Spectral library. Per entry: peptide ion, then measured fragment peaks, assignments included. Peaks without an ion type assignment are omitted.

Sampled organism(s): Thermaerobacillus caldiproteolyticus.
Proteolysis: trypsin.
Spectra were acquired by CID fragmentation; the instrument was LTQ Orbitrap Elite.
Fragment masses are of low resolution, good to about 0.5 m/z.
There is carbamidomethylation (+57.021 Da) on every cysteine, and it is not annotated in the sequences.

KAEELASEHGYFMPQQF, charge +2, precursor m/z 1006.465
1493.80   1.00 = b13
1494.78   0.48 = b13 isotope
924.33   0.38 = b16++
519.27   0.31 = y4
1362.75   0.22 = b12
860.34   0.17 = b15++
1363.83   0.14 = b12 isotope
1215.67   0.11 = b11
650.34   0.10 = y5
995.60   0.10 = b9
1154.61   0.09 = y9
858.54   0.08 = b8
502.27   0.08 = y4-NH3
1370.74   0.08 = y11
1216.86   0.07 = b11 isotope
1265.71   0.06 = y10-H2O
1441.81   0.06 = y12
1718.90   0.06 = b15
1475.80   0.06 = b13-H2O
520.16   0.05 = y4 isotope
977.66   0.04 = b9-H2O
1476.94   0.04 = b13-H2O isotope
404.27   0.04 = y3-H2O
996.71   0.04 = b9 isotope
1371.84   0.04 = y11 isotope
1155.58   0.03 = y9 isotope
1442.76   0.03 = y12 isotope
642.41   0.03 = b6
1052.73   0.03 = b10
978.73   0.03 = b9-H2O isotope
1283.72   0.03 = y10
571.47   0.02 = b5
1590.82   0.02 = b14
Match confidence: secure, 99%

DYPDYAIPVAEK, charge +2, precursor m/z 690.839
551.79   1.00 = y10++
681.91   0.29 = prec-H2O++
543.35   0.27 = y5
727.46   0.14 = y7
838.46   0.13 = b7
656.39   0.13 = y6
1102.61   0.12 = y10
654.33   0.06 = b5
1103.61   0.06 = y10 isotope
657.33   0.06 = y6 isotope
725.28   0.06 = b6
728.40   0.05 = y7 isotope
839.48   0.05 = b7 isotope
544.28   0.04 = y5 isotope
251.04   0.04 = a2
1005.59   0.04 = y9
890.50   0.03 = y8
626.28   0.03 = a5
707.23   0.02 = b6-H2O
655.30   0.02 = b5 isotope
820.44   0.02 = b7-H2O
Match confidence: secure, 99%

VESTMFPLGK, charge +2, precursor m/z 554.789
880.47   1.00 = y8
545.96   0.90 = prec-H2O++
881.47   0.36 = y8 isotope
229.05   0.28 = b2
414.23   0.20 = y4
561.33   0.19 = y5
793.39   0.12 = y7
201.03   0.12 = a2
530.24   0.11 = b5-H2O
692.38   0.11 = y6
667.27   0.07 = a6
695.31   0.06 = b6
399.10   0.06 = b4-H2O
562.52   0.05 = y5 isotope
543.36   0.05 = y5-H2O
316.12   0.05 = b3
862.42   0.05 = y8-H2O
693.33   0.04 = y6 isotope
1009.61   0.04 = y9
677.31   0.03 = b6-H2O
531.19   0.03 = b5-H2O isotope
696.40   0.02 = b6 isotope
415.14   0.02 = y4 isotope
544.48   0.02 = y5-H2O isotope
400.17   0.01 = b4-H2O isotope
Match confidence: secure, 99%

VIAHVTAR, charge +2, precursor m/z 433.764
327.77   1.00 = y6++
654.40   0.90 = y6
446.27   0.40 = y4
185.08   0.32 = a2
655.36   0.31 = y6 isotope
292.12   0.29 = y5++
583.33   0.29 = y5
347.27   0.27 = y3
424.88   0.22 = prec-H2O++
421.24   0.20 = b4
384.28   0.19 = y7++
213.08   0.18 = b2
447.20   0.09 = y4 isotope
520.35   0.09 = b5
393.28   0.09 = a4
584.34   0.07 = y5 isotope
284.11   0.05 = b3
521.46   0.03 = b5 isotope
246.10   0.03 = y2
636.38   0.02 = y6-H2O
Match confidence: secure, 99%